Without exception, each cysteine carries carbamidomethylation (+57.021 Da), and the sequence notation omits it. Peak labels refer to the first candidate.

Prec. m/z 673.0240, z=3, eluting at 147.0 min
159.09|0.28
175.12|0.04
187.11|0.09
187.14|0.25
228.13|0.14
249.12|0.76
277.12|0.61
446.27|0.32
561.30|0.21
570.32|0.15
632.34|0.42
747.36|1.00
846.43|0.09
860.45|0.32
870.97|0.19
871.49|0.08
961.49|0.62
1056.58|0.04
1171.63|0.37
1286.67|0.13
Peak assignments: {"y(1)": 175.12, "y(4)": 446.27, "y(5)": 561.30, "y(6)": 632.34, "y(7)": 747.36, "y(8)": 860.45, "y(9)": 961.49, "y(11)": 1171.63, "y(12)": 1286.67, "y(17)(2+)": 870.97, "b(2)": 277.12, "b(8)": 846.43, "b(10)": 1056.58, "a(2)": 249.12, "int. AGV": 228.13}
Proposed peptides: {"FEAGVVKDPITIDADATVR": 0.99}
Theoretical neutral mass: 2016.0528 Da
Precursor mass error: -1.3 ppm
Backbone bonds with an ion: 10 of 18
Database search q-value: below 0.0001
Protein's organism: Pseudomonas putida
Residues whose order the peaks leave open: F1-E2, A3-K7, P9-I10, A16-V18

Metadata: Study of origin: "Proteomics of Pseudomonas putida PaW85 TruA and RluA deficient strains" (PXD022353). Sample species: Pseudomonas putida KT2440. Sample conditions: strain: PaW85 (KT2440 isogenic); material: whole cells; genotype: truA deletion; medium: M9 glucose + casamino acids; time: mid-log phase. Protease: trypsin. Measurements were performed with LTQ Orbitrap XL as the instrument.